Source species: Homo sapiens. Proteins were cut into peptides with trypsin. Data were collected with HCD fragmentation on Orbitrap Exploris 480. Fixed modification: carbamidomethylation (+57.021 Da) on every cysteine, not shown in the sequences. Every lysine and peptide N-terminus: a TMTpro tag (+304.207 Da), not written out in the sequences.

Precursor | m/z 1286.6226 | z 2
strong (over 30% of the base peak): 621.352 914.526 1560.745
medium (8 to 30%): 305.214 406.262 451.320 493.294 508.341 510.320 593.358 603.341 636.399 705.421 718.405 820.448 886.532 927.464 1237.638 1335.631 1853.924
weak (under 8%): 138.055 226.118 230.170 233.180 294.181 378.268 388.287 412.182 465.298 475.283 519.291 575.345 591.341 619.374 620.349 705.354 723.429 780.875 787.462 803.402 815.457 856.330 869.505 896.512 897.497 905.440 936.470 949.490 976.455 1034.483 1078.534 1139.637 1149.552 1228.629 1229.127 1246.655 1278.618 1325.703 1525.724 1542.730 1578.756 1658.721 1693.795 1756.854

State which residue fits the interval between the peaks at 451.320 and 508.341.
The step is 57.021; glycine (G) has residue mass 57.021 and matches it.

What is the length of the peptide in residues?
The peptide is 18 residues long.

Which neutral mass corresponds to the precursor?
Neutral mass: 2571.231 Da; formula: (m/z − 1.00728) × 2.

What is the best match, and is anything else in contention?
{"TSQPPVPQGEAEEDS[+79.9663]QGK": "99%"}

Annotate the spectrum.
226.118 is int QP, 294.181 is int PPV, 305.214 is whole tag, 378.268 is a1, 406.262 is b1, 412.182 is int PQGE, 451.320 is y1, 465.298 is a2, 475.283 is b2-H2O, 493.294 is b2, 508.341 is y2, 519.291 is int PPVPQ, 593.358 is a3, 603.341 is b3-H2O, 619.374 is y3-NH3, 621.352 is b3, 636.399 is y3, 705.421 is y4-H3PO4, 718.405 is b4, 780.875 is y12-H3PO4²⁺, 787.462 is a5, 803.402 is y4, 815.457 is b5, 820.448 is y5-H3PO4, 886.532 is a6, 896.512 is b6-H2O, 897.497 is b6-NH3, 914.526 is b6, 927.464 is y15-H3PO4²⁺, 949.490 is y6-H3PO4, 976.455 is y15²⁺, 1078.534 is y7-H3PO4, 1139.637 is b8, 1237.638 is prec-H3PO4²⁺, 1278.618 is y9-H3PO4, 1325.703 is b10, 1335.631 is y10-H3PO4, 1560.745 is y12-H3PO4, 1658.721 is y12, 1756.854 is y14-H3PO4, 1853.924 is y15-H3PO4

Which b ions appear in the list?
b1, b2, b3, b4, b5, b6, b8 and b10.